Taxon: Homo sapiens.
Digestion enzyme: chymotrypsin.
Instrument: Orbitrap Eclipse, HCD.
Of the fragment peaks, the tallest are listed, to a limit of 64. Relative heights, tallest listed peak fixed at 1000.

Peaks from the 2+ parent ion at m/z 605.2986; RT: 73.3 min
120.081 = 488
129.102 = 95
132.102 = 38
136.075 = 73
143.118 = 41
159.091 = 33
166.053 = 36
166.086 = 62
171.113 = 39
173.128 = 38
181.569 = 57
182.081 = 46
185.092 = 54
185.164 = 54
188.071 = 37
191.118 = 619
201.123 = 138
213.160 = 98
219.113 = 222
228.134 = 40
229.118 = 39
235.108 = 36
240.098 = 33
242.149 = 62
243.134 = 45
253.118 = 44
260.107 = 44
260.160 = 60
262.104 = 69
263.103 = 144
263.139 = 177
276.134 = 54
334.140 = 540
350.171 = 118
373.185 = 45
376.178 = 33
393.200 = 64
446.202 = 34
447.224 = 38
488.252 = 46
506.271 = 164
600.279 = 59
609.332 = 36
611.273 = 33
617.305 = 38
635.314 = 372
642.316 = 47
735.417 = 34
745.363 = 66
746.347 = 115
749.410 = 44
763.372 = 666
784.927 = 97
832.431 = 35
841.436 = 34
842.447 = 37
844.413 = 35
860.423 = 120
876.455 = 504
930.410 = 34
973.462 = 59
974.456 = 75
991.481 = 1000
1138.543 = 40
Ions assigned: y(1)+ = 166.086; y(2)+ = 253.118; y(3)+ = 350.171; y(4)+ = 506.271; y(5)+ = 635.314; y(6)+ = 763.372; y(7)+ = 876.455; y(8)+ = 991.481; y(9)+ = 1138.543; b(2)+ = 219.113; b(3)+ = 334.140; b(4)+ = 447.224; b(7)+ = 860.423; y(2)-H2O+ = 235.108; y(5)-H2O+ = 617.305; y(6)-H2O+ = 745.363; y(6)-NH3+ = 746.347; y(6)-H2O++ = 373.185; y(8)-NH3+ = 974.456; a(2)+ = 191.118; a(7)+ = 832.431; int. PS = 185.092; int. DL-CO = 201.123; int. DL = 229.118; int. LQ = 242.149; int. FD = 263.103; F immonium = 120.081
Proposed sequence: AFDLQERPSF
Reliability: confident
Molecular formula: C55H80N14O17
Calculated mass: 1208.5826 Da
Share of listed intensity explained: 75%
Backbone bonds with an ion: 9 of 9
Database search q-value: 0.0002
From protein: Kinase suppressor of Ras 1 (KSR1, Q8IVT5)
Position in protein: 861-870
Taxon: Homo sapiens
Observed mass: 1208.583 Da